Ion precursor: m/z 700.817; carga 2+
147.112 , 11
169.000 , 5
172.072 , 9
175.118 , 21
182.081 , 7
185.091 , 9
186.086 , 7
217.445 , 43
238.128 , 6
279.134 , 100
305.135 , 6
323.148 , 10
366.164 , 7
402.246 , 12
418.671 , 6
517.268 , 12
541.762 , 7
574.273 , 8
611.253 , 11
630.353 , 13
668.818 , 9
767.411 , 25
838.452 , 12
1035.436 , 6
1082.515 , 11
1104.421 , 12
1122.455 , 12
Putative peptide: GNM(ox)DEAHIDQVR (almost certain, 99%)
Chemical formula: C55H89N19O22S
Theoretical neutral mass: 1399.6150 Da
Explained intensity: 31%
Backbone bonds with an ion: 8 of 11
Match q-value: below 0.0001
From protein: Lysine-rich nucleolar protein 1 (KNOP1, Q1ED39)
Position in protein: 320-331
Measured neutral mass: 1399.619 Da
Order taken from the database: G1-N2, D4-E5, Q10-V11
Peak labels:
172.072,b2
175.118,y1
402.246,y3
517.268,y4
541.762,y9²⁺
630.353,y5
767.411,y6
838.452,y7
1082.515,y9

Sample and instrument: Origin (species): Homo sapiens. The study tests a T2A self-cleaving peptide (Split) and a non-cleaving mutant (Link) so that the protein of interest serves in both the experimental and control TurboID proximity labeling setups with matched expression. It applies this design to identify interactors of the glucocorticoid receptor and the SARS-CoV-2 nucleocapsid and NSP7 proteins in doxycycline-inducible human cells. Experimental condition: material: cells; extract: streptavidin pull-down of biotinylated proteins. Cleaved with trypsin. Measurements were performed with Q Exactive HF as the instrument. Charge deconvolution was applied to those fragments whose charge was readable.